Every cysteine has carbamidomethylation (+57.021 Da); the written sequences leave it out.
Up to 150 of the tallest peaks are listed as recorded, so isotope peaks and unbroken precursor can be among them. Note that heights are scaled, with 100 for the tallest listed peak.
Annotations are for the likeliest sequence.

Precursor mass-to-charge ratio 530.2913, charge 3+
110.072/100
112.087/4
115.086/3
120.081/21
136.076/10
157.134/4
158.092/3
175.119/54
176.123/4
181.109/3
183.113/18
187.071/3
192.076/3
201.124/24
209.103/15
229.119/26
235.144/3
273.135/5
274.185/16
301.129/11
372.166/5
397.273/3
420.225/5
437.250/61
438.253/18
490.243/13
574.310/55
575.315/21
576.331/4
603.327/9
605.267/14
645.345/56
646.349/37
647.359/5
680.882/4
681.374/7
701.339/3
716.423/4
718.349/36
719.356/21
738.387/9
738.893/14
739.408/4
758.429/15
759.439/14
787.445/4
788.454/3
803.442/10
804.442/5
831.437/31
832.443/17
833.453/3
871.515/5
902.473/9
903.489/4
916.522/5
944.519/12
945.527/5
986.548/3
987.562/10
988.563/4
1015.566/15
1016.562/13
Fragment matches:
175.119,y1
274.185,y2
437.250,y3
574.310,y4
645.345,y5
758.429,y6
871.515,y7
986.548,y8
680.882,y11(2+)
738.387,y12(2+)
229.119,b2
603.327,b5
718.349,b6
831.437,b7
944.519,b8
1015.566,b9
158.092,y1-NH3
420.225,y3-NH3
201.124,a2
803.442,a7
916.522,a8
987.562,a9
181.109,int. AH-CO
187.071,int. DA
209.103,int. AH
273.135,int. HY-CO
301.129,int. HY
372.166,int. AHY
490.243,int. DAFR
110.072,immonium H
112.087,immonium R-NH3
120.081,immonium F
136.076,immonium Y
176.123,y1 iso1
438.253,y3 iso1
575.315,y4 iso1
646.349,y5 iso1
719.356,b6 iso1
738.893,y12(2+) iso1
759.439,y6 iso1
804.442,a7 iso1
832.443,b7 iso1
833.453,b7 iso2
945.527,b8 iso1
988.563,a9 iso1
1016.562,b9 iso1
Top candidate: IDAFRDIIAHYVR
Estimated confidence: firm
Mods: none
Calculated mass: 1587.8522 Da
Bonds covered: 10 of 12
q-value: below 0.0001
Order not shown by the fragments: A3-R5

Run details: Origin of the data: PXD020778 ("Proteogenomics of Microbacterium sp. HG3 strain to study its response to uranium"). This one is from Microbacterium sp. Sample conditions: strain: HG3. Protein cleavage by trypsin. Source instrument: Q Exactive HF.